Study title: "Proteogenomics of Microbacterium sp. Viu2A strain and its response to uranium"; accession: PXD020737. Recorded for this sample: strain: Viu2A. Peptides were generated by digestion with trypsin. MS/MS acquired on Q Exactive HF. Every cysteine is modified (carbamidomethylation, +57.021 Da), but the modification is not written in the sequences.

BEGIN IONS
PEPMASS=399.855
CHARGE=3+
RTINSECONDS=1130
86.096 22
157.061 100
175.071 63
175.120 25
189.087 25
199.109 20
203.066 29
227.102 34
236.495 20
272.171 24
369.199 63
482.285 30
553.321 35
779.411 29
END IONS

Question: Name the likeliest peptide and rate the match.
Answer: SDDTPEAIGHR
Certainty: 0.99

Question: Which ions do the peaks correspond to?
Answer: y1+ at 175.12, y3+ at 369.20, y4+ at 482.29, y5+ at 553.32, y7+ at 779.41, b2+ at 203.07, a2+ at 175.07, internal TP at 199.11, internal PE at 227.10, L/I immonium at 86.10

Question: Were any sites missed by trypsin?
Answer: None present.

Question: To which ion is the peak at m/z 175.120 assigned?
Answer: The peak at m/z 175.120 is the ion y1+, which here means the last residue (R), charge 1+.

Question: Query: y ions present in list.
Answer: y1, y3, y4, y5 and y7.